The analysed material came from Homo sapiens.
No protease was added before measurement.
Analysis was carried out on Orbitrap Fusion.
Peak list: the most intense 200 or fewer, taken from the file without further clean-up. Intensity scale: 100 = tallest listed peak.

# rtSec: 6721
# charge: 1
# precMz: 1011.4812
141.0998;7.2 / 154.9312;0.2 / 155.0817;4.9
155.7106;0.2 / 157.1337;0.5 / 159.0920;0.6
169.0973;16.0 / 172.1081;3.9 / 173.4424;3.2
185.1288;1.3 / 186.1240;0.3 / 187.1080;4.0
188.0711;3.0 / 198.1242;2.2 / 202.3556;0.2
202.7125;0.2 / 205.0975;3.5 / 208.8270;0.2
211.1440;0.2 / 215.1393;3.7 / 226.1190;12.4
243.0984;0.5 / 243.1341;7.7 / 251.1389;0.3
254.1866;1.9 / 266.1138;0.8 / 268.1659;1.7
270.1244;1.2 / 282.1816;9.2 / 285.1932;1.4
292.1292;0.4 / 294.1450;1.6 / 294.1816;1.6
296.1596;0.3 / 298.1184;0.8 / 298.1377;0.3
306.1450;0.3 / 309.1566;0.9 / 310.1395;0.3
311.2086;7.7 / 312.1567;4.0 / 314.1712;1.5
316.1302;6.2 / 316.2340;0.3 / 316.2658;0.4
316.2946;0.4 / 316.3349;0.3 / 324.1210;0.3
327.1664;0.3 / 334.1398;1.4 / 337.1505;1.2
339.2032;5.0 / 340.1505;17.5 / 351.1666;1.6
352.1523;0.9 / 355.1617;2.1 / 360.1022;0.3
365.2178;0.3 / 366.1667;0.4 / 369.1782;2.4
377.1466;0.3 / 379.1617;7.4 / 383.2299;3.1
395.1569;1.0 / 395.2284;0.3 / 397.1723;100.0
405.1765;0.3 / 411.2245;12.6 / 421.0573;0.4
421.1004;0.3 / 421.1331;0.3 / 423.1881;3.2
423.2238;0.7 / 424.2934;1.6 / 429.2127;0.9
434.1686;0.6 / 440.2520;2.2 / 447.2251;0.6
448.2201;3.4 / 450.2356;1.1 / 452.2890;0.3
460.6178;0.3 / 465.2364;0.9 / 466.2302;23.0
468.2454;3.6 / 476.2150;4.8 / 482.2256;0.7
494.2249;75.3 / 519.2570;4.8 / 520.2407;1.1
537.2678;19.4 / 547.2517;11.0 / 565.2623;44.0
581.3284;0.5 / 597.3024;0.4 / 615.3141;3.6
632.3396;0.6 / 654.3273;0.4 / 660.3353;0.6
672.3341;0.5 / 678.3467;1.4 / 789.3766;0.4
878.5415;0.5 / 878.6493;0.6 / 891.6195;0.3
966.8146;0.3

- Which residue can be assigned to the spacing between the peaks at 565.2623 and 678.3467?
  The interval measures 113.0844 and matches leucine or isoleucine (L/I), residue mass 113.0841.

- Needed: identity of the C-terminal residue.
  Tryptophan, symbol W.

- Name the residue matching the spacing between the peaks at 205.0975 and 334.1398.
  The distance between the peaks is 129.0423, which fits the residue mass of glutamate (E), 129.0426.

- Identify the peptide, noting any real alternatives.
  - (pyro)-QDLGPALEW (secure)

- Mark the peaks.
  internal-GP	155.0817
internal-AL-CO	157.1337
W immonium	159.0920
internal-PA	169.0973
internal-AL	185.1288
y1	205.0975
internal-LE-CO	215.1393
internal-GPA	226.1190
internal-LE	243.1341
internal-LGP	268.1659
internal-PAL	282.1816
internal-ALE-H2O	296.1596
a3	312.1567
internal-ALE	314.1712
y2-H2O	316.1302
y2	334.1398
internal-LGPA	339.2032
b3	340.1505
a4	369.1782
b4-H2O	379.1617
b4	397.1723
internal-PALE	411.2245
y3-H2O	429.2127
y3	447.2251
a5	466.2302
b5-H2O	476.2150
b5	494.2249
a6	537.2678
b6-H2O	547.2517
b6	565.2623
y5-H2O	597.3024
y5	615.3141
y6-H2O	654.3273
b7-H2O	660.3353
y6	672.3341
b7	678.3467
b8-H2O	789.3766